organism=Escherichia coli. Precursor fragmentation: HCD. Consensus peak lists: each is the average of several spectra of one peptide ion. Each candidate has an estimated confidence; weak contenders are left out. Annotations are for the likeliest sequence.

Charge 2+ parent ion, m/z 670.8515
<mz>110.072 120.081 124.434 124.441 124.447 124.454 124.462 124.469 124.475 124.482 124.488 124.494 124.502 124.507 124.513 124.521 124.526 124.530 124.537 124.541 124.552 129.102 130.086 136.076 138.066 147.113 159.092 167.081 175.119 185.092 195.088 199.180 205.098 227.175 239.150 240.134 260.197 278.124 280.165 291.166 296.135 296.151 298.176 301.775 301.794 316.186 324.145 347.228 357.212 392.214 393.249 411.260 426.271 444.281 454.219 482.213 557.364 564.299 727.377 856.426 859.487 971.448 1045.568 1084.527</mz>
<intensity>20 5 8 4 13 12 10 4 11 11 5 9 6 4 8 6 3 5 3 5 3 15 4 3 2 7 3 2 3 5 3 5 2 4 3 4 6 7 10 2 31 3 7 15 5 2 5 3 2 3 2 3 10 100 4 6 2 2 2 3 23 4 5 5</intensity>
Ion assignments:
147.11	y1 +K
291.17	y3 +GS
392.21	y4 +T
564.30	y6 +TA
859.49	y9 +PVV
1045.57	y10 +W
296.14	b3 +SAH
482.21	b4 +W
129.10	y1-H2O
130.09	y1-NH3
278.12	b3-H2O
454.22	a4
110.07	imm. H
159.09	imm. W
Matches:
- SAHWPVVTATGSK - very strong, 99%
Modifications: none; Calculated mass: 1339.6884 Da; Cleavages seen: 6 of 12